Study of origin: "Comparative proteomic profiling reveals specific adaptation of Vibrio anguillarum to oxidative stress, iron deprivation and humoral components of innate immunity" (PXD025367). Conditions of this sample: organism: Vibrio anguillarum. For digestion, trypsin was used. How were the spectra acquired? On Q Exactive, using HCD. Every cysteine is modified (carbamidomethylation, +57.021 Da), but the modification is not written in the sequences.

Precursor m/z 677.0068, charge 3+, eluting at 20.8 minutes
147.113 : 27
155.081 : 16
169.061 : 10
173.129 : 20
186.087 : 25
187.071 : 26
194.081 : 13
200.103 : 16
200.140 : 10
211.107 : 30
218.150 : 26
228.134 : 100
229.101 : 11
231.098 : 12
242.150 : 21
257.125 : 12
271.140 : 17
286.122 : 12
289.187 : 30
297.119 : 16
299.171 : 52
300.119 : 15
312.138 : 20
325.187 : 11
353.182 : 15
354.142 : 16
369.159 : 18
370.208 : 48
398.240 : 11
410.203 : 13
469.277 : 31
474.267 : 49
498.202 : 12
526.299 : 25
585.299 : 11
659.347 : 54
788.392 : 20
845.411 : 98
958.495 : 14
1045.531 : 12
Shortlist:
1) VQAAVGPMTESLGEGQGQAAK - 99%
PTMs: none; Backbone bonds with an ion: 14 of 20; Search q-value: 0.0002; Neutral mass: 2027.999 Da; Order not fixed by the main ion series: V1-Q2, P7-E10, G15-Q16, G17-Q18
Fragment annotation: 228.134 (b2) | 845.411 (y9) | 659.347 (y7) | 299.171 (b3) | 474.267 (y5) | 370.208 (b4) | 469.277 (b5) | 211.107 (b2-NH3) | 289.187 (y3) | 147.113 (y1) | 218.150 (y2) | 187.071 (internal GE) | 186.087 (internal GQ) | 526.299 (b6) | 242.150 (internal AAV) | 788.392 (y8) | 271.140 (internal QAA) | 155.081 (internal GP) | 200.103 (internal QA) | 353.182 (b4-NH3) | 958.495 (y10) | 257.125 (internal GQA) | 231.098 (internal TE) | 286.122 (internal GPM) | 1045.531 (y11) | 325.187 (internal AVGP) | 585.299 (y6-NH3) | 229.101 (internal PM) | 200.140 (a2) | 169.061 (internal GE-H2O)